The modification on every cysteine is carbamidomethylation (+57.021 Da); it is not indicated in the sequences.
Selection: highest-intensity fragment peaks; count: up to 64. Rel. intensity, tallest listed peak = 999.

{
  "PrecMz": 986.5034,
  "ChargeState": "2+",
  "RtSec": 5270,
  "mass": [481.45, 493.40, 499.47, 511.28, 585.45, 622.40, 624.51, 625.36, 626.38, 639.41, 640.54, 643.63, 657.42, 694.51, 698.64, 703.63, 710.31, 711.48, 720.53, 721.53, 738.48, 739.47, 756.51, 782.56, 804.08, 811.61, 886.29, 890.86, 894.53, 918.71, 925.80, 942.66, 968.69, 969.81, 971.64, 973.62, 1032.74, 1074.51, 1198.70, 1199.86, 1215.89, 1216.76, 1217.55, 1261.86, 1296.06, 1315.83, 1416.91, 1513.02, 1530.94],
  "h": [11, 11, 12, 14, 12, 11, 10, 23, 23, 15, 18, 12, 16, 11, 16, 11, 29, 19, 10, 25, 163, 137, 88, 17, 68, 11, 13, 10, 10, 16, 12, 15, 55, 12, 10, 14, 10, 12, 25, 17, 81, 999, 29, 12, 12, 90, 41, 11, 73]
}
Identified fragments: 1216.76 y_11 | 738.48 b_8-H2O | 1315.83 y_12 | 756.51 b_8 | 1530.94 y_14 | 1416.91 y_13 | 1198.70 y_11-H2O | 1199.86 y_11-H2O isotope
Potential peptides:
* AGEAINTVPSNGYLEGTIR(+10): 90%
Theoretical neutral mass: 1970.9937 Da
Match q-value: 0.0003
Measured neutral mass: 1970.992 Da

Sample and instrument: Sample: Staphylococcus aureus subsp. aureus str. Newman. Cleavage enzyme: trypsin. Fragmentation technique: CID. Low-resolution MS/MS; allow 0.5 m/z on fragment masses.